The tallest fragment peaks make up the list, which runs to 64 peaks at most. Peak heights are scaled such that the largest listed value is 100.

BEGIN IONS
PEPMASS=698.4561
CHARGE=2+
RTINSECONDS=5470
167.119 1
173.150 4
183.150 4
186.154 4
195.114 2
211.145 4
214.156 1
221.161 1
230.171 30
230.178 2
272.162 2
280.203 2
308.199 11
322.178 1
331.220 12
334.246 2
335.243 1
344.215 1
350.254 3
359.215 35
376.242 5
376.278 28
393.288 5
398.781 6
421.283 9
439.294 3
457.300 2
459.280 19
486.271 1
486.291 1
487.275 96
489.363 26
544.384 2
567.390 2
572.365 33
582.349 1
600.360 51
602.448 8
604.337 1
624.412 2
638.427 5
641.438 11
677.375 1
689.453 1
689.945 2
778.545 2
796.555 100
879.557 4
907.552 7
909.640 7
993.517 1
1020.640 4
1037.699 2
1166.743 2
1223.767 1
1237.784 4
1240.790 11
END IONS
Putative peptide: [+229.1629]-EQLPPIIK[+229.1629]
Certainty: confident, 99%
Modifications: a TMT 6/10/11-plex tag on the N-terminus and a TMT 6/10/11-plex tag on K8; Elemental formula: C60[13C]8H116N12[15N]2O16; Monoisotopic mass: 1394.8903 Da; Precursor mass error: +5.3 ppm; Share of listed intensity explained: 86%; Bond coverage: 7 of 7; Taxon: Desulfitobacterium hafniense; Precursor neutral mass: 1394.898 Da
Fragment ions:
ion	m/z
y1	376.278
y2	489.363
y3	602.448
y4++	350.254
y5	796.555
y5++	398.781
y6	909.640
y7	1037.699
b1	359.215
b2	487.275
b3	600.360
b6	907.552
b7	1020.640
b3-H2O	582.349
a1	331.220
a2	459.280
a3	572.365
a6	879.557
prec-H2O++	689.453
prec-NH3++	689.945
int PP-CO	167.119
int LP-CO	183.150
int PP	195.114
int LP	211.145
int LPP	308.199
int LPPI	421.283
whole tag	230.171

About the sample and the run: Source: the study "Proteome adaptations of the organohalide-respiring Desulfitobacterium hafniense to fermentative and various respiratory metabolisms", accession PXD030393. The analysed material came from Desulfitobacterium hafniense DCB-2. Recorded for this sample: strain: DCB-2; material: cells; extract: OFF-Gel peptide fraction; fraction: 06. The sample was digested using trypsin. Precursors were fragmented using HCD; instrument: Orbitrap Fusion Lumos.